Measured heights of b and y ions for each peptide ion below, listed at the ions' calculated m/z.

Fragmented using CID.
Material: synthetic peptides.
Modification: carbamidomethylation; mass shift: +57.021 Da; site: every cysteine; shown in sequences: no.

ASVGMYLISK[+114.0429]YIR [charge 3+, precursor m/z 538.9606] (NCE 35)
159.076 10 b2+
175.119 20 y1+
288.203 20 y2+
347.206 20 y4++
390.722 100 y5++
447.264 50 y6++
451.266 40 y3+
503.806 20 y7++
585.338 50 y8++
650.858 90 y9++
679.368 909 y10++
693.404 20 y4+
722.354 20 b7+
728.903 999 y11++
772.419 50 y12++
780.436 50 y5+
893.520 20 y6+

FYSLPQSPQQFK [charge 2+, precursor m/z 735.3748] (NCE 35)
294.181 20 y2+
311.139 70 b2+
398.171 110 b3+
422.240 20 y3+
480.251 160 y8++
511.255 50 b4+
536.793 50 y9++
580.309 40 y10++
647.351 90 y5+
823.398 30 b7+
862.442 20 y7+
959.495 999 y8+
1048.510 10 b9+
1072.579 50 y9+
1159.611 130 y10+
1176.568 40 b10+
1323.637 30 b11+

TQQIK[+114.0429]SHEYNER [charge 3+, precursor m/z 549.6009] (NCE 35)
175.119 20 y1+
230.114 160 b2+
358.172 50 b3+
418.204 10 y3+
424.188 30 y6++
467.704 120 y7++
469.246 30 b7++
471.256 40 b4+
533.767 50 b8++
581.268 40 y4+
588.773 250 y8++
615.299 10 b9++
645.315 370 y9++
672.321 10 b10++
709.345 999 y10++
710.310 140 y5+
713.394 20 b5+
736.842 50 b11++
773.374 10 y11++

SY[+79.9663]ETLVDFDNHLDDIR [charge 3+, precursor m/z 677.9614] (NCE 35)
259.632 20 y4++
288.203 939 y2+
331.069 300 b2+
384.704 40 y6++
403.230 50 y3+
441.725 100 y7++
460.112 280 b3+
499.239 70 y8++
518.257 130 y4+
561.159 280 b4+
572.773 509 y9++
630.286 999 y10++
631.341 260 y5+
701.272 50 b11++
736.362 500 y12++
757.814 70 b12++
768.400 90 y6+
773.312 220 b6+
786.886 719 y13++
815.327 50 b13++
851.408 889 y14++
872.841 689 b14++
882.443 110 y7+
888.339 100 b7+
929.383 250 b15++
972.922 470 y15++
997.470 50 y8+
1035.407 30 b8+
1144.538 110 y9+
1150.434 20 b9+
1259.565 30 y10+

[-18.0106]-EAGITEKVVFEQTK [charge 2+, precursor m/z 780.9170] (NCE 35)
240.098 20 b3+
248.160 70 y2+
353.182 140 b4+
356.187 30 b7++
376.219 150 y3+
405.721 40 b8++
425.737 10 y7++
454.230 230 b5+
455.256 50 b9++
489.785 50 y8++
505.262 190 y4+
528.790 10 b10++
554.306 30 y9++
583.272 60 b6+
593.311 40 b11++
604.830 330 y10++
652.330 629 y5+
657.340 20 b12++
661.372 60 y11++
689.882 160 y12++
707.864 170 b13++
711.367 40 b7+
725.401 40 y13++
751.398 999 y6+
810.436 360 b8+
850.467 549 y7+
909.504 380 b9+
978.562 390 y8+
1056.572 80 b10+
1107.604 220 y9+
1185.615 90 b11+
1208.652 260 y10+
1313.674 90 b12+
1414.721 40 b13+

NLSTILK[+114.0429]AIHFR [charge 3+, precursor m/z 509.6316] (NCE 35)
228.134 70 b2+
322.187 10 y2+
443.256 10 y6++
459.246 20 y3+
499.798 20 y7++
556.340 40 y8++
606.864 160 y9++
650.380 999 y10++
706.922 10 y11++

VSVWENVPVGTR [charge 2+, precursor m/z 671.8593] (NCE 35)
286.176 30 b3+
333.188 60 y3+
432.257 20 y4+
472.255 50 b4+
529.309 999 y5+
578.809 140 y10++
601.298 50 b5+
622.325 20 y11++
628.378 130 y6+
715.341 40 b6+
742.421 210 y7+
814.409 230 b7+
871.463 220 y8+
911.462 10 b8+
1010.531 40 b9+
1057.542 190 y9+
1156.611 10 y10+
1168.600 10 b11+

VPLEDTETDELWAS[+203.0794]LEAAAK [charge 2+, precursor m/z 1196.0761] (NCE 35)
360.224 160 y4+
439.255 200 b4+
489.267 380 y5+
554.282 460 b5+
602.351 340 y6+
655.330 150 b6+
753.870 20 y12++
784.372 669 b7+
804.394 30 y13++
868.915 70 y14++
885.420 200 b8+
892.462 10 y7+
976.952 50 y16++
1000.447 919 b9+
1041.474 20 y17++
1098.016 100 y18++
1129.490 539 b10+
1146.542 10 y19++
1149.579 50 y9+
1242.574 999 b11+
1428.653 819 b12+
1499.690 619 b13+
1607.780 170 y13+
1736.823 70 y14+
1837.870 100 y15+
1902.885 10 b15+
1952.897 130 y16+

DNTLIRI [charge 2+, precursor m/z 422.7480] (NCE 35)
132.102 100 y1+
230.077 420 b2+
288.203 529 y2+
308.213 40 y5++
331.125 360 b3+
357.201 310 b6++
365.235 30 y6++
401.287 999 y3+
444.209 340 b4+
514.371 669 y4+
557.293 260 b5+
615.419 649 y5+
713.394 390 b6+

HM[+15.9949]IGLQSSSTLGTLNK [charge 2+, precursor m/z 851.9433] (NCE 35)
261.156 87 y2+
285.102 130 b2+
374.240 43 y3+
398.186 87 b3+
475.287 87 y4+
504.272 87 y10++
532.309 261 y5+
568.291 130 b5+
645.393 174 y6+
696.350 217 b6+
746.441 130 y7+
783.382 304 b7+
833.473 434 y8+
920.505 174 y9+
957.446 43 b9+
1007.537 521 y10+
1058.494 87 b10+
1135.595 348 y11+
1171.578 217 b11+
1228.599 87 b12+
1248.679 130 y12+
1305.701 565 y13+
1329.647 87 b13+
1418.785 999 y14+
1442.731 130 b14+
1556.774 43 b15+
1565.820 87 y15+

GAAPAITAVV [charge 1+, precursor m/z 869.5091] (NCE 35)
481.277 60 b6+
582.325 50 b7+
653.362 280 b8+
670.413 110 y7+
741.451 30 y8+
752.430 999 b9+

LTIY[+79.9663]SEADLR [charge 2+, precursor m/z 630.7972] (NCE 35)
215.139 60 b2+
288.203 300 y2+
403.230 100 y3+
474.267 80 y4+
523.731 999 y8++
571.253 110 b4+
574.255 240 y9++
603.310 310 y5+
658.285 50 b5+
690.342 200 y6+
787.327 20 b6+
858.365 50 b7+
933.371 330 y7+
973.391 220 b8+
1046.455 220 y8+
1086.475 60 b9+
1147.503 10 y9+